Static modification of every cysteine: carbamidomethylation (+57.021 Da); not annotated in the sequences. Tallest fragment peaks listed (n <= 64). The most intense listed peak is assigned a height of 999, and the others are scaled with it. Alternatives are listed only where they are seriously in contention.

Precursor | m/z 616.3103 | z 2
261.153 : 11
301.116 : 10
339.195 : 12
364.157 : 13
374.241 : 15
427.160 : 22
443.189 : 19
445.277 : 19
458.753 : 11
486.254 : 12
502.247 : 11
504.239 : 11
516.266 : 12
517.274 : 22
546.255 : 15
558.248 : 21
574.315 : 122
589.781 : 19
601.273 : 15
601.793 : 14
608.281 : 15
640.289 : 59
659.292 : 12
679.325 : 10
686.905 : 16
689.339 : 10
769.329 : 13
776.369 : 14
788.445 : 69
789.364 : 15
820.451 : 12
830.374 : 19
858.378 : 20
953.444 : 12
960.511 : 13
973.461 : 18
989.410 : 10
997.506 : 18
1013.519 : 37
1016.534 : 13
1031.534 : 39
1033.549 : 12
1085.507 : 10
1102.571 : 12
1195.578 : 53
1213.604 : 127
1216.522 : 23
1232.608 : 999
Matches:
- EADQK[+86.0368]EALNK	strong
PTMs: hydroxyisobutyrylation on K5; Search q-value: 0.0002; Species: Mus musculus; Observed mass: 1230.606 Da; Residues whose order the peaks leave open: none
Assigned peaks: 261.153 is y2, 374.241 is y3, 445.277 is y4, 574.315 is y5, 788.445 is y6, 458.753 is y7²⁺, 1031.534 is y8, 516.266 is y8²⁺, 1102.571 is y9, 858.378 is b7, 1085.507 is b9, 1013.519 is y8-H2O, 640.289 is b5-H2O, 769.329 is b6-H2O, 953.444 is b8-H2O

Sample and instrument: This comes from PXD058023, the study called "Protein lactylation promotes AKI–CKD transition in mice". In terms of species, the sample is from Mus musculus. Sample conditions: material: kidney. The sample was digested using trypsin. Spectra were acquired on timsTOF Pro. These are deconvoluted peaks, so an ion of higher charge, the precursor included, can appear at its 1+ m/z.